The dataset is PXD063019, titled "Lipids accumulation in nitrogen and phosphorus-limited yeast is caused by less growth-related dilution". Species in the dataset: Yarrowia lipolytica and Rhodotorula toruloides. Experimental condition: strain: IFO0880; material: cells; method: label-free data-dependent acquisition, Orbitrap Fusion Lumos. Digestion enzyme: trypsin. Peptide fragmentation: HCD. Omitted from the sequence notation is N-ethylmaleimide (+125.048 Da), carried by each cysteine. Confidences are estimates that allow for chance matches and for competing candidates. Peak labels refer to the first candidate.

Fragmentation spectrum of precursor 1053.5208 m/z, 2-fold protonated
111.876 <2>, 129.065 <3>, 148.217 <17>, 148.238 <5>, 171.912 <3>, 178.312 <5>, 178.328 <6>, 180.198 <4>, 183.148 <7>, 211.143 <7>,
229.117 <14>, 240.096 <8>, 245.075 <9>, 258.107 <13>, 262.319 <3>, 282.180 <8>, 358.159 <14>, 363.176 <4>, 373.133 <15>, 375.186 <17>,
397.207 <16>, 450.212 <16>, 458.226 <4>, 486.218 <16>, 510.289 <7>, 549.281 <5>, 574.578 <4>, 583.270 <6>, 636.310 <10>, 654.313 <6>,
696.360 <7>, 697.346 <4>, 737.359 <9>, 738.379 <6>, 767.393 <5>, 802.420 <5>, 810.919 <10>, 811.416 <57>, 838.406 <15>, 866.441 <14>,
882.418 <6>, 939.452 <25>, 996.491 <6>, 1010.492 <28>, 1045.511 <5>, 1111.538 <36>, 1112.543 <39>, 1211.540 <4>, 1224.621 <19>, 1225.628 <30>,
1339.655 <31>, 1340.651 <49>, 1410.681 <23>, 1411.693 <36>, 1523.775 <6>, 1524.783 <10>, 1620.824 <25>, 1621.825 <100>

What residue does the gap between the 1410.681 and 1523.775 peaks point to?
The spacing of 113.094 matches leucine or isoleucine (L/I), whose residue mass is 113.084.

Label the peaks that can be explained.
363.18 is y3 +MGR; 450.21 is y4 +S; 549.28 is y5 +V; 636.31 is y6 +S; 737.36 is y7 +T; 838.41 is y8 +T; 939.45 is y9 +T; 1010.49 is y10 +A; 1111.54 is y11 +T; 1224.62 is y12 +L; 1339.66 is y13 +D; 1410.68 is y14 +A; 1523.78 is y15 +L; 1620.82 is y16 +P; 810.92 is y16++; 229.12 is b2 +ID; 358.16 is b3 +E; 486.22 is b4 +Q; 583.27 is b5 +P; 696.36 is b6 +L; 767.39 is b7 +A; 882.42 is b8 +D; 458.23 is a4; 183.15 is PL-CO internal; 211.14 is PL internal; 240.10 is EQ-H2O internal; 245.08 is DE internal; 258.11 is EQ internal; 282.18 is PLA internal; 373.13 is DEQ internal; 375.19 is TATT internal; 397.21 is PLAD internal; 510.29 is PLADL internal; 1112.54 is y11 isotope; 1340.65 is y13 isotope; 1411.69 is y14 isotope; 1524.78 is y15 isotope

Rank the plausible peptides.
IDEQPLADLTATTTSVSMGR
Estimated confidence: 99%

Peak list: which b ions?
b2, b3, b4, b5, b6, b7 and b8.

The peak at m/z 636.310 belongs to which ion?
What appears at m/z 636.310 is y6, namely the last 6 residues (SVSMGR), charge 1+.

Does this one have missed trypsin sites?
Zero missed sites.